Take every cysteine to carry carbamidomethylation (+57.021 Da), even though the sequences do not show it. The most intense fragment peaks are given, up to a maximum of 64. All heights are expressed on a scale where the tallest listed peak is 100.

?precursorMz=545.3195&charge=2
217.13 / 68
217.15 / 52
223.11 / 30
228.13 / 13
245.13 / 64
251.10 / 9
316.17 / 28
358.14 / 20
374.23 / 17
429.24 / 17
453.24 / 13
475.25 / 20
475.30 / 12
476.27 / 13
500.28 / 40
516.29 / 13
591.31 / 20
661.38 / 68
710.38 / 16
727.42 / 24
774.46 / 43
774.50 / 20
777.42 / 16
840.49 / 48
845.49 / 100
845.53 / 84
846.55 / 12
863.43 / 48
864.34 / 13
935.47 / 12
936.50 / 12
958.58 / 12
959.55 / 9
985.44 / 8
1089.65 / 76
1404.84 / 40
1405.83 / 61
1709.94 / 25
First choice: MIALSVTNIK - 99%
Mods: none
Elemental formula: C48H88N12O14S
Precursor mass error: -1.8 ppm
Taxon: Fasciola hepatica
Observed mass: 1088.624 Da
Residues whose order the peaks leave open: V6-T7, N8-K10
Fragment annotation: [(217.13, "a2"), (245.13, "b2"), (316.17, "b3"), (374.23, "y3"), (429.24, "b4"), (516.29, "b5"), (661.38, "y6"), (774.46, "y7"), (845.49, "y8"), (958.58, "y9")]

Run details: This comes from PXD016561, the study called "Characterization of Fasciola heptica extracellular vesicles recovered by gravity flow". The origin of the sample is Fasciola hepatica. The study characterises the protein cargo of extracellular vesicles released in vitro by adult Fasciola hepatica and isolated by a gravity flow dialysis method, comparing it with vesicles from differential centrifugation, and tests their immunomodulatory effects on murine dendritic cells. The deposited data are a shotgun proteomics identification of the gravity-flow vesicles. Proteins were proteolysed with trypsin.